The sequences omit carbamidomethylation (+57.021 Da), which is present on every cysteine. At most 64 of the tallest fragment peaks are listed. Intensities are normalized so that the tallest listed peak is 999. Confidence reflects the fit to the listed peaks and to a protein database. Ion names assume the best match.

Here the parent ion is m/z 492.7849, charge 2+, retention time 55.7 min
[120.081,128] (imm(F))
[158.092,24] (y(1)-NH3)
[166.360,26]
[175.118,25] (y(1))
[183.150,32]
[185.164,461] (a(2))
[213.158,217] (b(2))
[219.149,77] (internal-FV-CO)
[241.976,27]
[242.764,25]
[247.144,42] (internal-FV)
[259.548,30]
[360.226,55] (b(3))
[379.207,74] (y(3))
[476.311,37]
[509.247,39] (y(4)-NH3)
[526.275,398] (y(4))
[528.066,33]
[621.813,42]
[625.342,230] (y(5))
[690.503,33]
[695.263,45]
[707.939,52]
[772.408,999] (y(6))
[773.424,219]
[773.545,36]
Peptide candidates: {"VIFVFGFR": 0.99}
Calculated monoisotopic mass: 983.5593 Da; Mass error: -4.1 ppm; Protein: Small ribosomal subunit protein eS24 (RPS24, P62847); Protein positions: 54-61; Observed mass: 983.555 Da; Order not shown by the fragments: V1-I2, G6-F7

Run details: The sample originates from Homo sapiens. The experiment used HCD for fragmentation.